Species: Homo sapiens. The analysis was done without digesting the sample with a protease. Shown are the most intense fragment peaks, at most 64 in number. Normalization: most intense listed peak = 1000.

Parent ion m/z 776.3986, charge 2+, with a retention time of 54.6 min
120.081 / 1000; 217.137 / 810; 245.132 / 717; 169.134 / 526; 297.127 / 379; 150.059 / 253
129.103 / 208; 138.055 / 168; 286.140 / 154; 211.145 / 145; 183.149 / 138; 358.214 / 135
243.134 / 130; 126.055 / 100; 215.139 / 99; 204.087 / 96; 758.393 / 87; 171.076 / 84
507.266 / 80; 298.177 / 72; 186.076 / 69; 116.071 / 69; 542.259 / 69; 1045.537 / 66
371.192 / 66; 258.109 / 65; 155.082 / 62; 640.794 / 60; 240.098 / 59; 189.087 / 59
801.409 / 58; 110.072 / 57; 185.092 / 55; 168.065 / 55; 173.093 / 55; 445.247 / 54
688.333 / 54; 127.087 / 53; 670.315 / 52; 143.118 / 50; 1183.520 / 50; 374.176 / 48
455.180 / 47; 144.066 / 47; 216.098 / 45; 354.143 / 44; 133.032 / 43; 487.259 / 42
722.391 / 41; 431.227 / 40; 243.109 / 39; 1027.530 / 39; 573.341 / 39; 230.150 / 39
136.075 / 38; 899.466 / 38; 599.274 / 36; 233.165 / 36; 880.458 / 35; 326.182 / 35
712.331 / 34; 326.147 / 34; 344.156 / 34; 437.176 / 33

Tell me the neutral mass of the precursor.
1550.783 Da; that is (m/z − 1.00728) times 2.

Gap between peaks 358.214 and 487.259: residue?
The two peaks differ by 129.045; this matches glutamate (E), residue mass 129.043.

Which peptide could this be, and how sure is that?
LMIEQNTKSPLFM - high

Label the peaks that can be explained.
150.059 y1, 297.127 y2, 507.266 y4, 722.391 y6, 245.132 b2, 358.214 b3, 487.259 b4, 1045.537 b9, 712.331 b6-NH3, 1027.530 b9-H2O, 217.137 a2, 183.149 int(PL-CO), 185.092 int(SP), 211.145 int(PL), 215.139 int(IE-CO), 216.098 int(NT), 230.150 int(TK), 240.098 int(EQ-H2O), 243.109 int(QN), 243.134 int(IE), 258.109 int(EQ), 298.177 int(SPL), 326.147 int(QNT-H2O), 344.156 int(QNT), 371.192 int(IEQ), 374.176 int(MIE), 431.227 int(NTKS), 445.247 int(SPLF), 120.081 imm F

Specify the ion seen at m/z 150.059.
The peak at m/z 150.059 is the ion y1, which here means the last residue (M), charge 1+.

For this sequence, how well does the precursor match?
The theoretical m/z is 776.3991, which gives an error of -0.7 ppm.